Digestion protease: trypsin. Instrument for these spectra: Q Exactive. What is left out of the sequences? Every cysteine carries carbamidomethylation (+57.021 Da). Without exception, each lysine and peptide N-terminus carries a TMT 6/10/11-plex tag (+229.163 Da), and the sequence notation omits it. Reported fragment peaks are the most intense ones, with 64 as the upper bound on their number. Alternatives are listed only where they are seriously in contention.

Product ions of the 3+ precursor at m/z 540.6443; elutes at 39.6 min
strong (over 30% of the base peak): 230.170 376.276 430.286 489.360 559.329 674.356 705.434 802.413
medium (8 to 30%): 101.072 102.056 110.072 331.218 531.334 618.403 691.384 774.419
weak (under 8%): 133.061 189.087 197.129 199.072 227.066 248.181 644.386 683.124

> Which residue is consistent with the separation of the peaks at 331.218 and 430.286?
Measured gap 99.068 versus residue mass 99.068: a match to valine (V).

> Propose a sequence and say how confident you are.
TVEDQLSEIK, probability 0.99

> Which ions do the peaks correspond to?
376.28 y1; 674.36 b4; 802.41 b5; 559.33 b3; 230.17 whole tag; 489.36 y2; 430.29 b2; 705.43 y4; 331.22 b1; 102.06 imm E; 618.40 y3; 774.42 a5; 101.07 imm Q; 531.33 a3

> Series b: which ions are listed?
b1, b2, b3, b4 and b5.

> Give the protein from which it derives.
Myosin heavy chain 4 (myhc4, A2BGX6), residues 1253 to 1262; the same sequence is also encoded elsewhere (other genes: 1).

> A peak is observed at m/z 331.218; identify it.
At m/z 331.218: b1, corresponding to the first residue (T), charge 1+.

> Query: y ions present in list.
y1, y2, y3 and y4.